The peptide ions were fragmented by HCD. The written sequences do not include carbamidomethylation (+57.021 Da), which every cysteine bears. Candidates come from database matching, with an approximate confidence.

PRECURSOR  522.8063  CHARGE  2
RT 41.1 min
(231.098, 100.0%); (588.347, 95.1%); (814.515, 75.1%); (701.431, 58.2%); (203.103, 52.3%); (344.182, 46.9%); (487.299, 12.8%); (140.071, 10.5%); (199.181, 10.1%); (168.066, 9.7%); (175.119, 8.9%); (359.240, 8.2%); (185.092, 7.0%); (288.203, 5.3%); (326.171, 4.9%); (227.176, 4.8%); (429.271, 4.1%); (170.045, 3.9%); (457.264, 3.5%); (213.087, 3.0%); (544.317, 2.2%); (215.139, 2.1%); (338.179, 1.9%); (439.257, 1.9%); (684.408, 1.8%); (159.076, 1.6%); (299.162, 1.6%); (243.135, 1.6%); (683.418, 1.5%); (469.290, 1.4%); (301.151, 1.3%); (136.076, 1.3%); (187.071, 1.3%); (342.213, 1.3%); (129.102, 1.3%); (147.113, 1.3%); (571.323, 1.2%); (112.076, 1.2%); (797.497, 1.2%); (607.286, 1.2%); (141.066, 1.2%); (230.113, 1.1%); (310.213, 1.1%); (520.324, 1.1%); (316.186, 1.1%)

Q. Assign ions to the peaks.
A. 175.119 [y1]; 199.181 [internal LI-CO]; 203.103 [a2]; 213.087 [b2-H2O]; 215.139 [internal IT]; 227.176 [internal LI]; 230.113 [internal TQ]; 231.098 [b2]; 243.135 [internal EL]; 288.203 [y2]; 301.151 [internal TQA]; 316.186 [a3]; 326.171 [b3-H2O]; 342.213 [y3-NH3]; 344.182 [b3]; 359.240 [y3]; 429.271 [a4]; 439.257 [b4-H2O]; 457.264 [b4]; 469.290 [y4-H2O]; 487.299 [y4]; 571.323 [y5-NH3]; 588.347 [y5]; 683.418 [y6-H2O]; 684.408 [y6-NH3]; 701.431 [y6]; 814.515 [y7]

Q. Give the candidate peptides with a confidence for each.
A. TELITQALR (confidence 0.99)

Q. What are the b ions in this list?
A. b2, b3 and b4.

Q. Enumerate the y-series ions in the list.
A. y1, y2, y3, y4, y5, y6 and y7.

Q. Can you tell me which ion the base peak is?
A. At m/z 231.098 the ion is b2, which denotes the first 2 residues (TE), charge 1+.

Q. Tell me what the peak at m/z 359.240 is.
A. The signal at m/z 359.240 is annotated y3: the last 3 residues (ALR), charge 1+.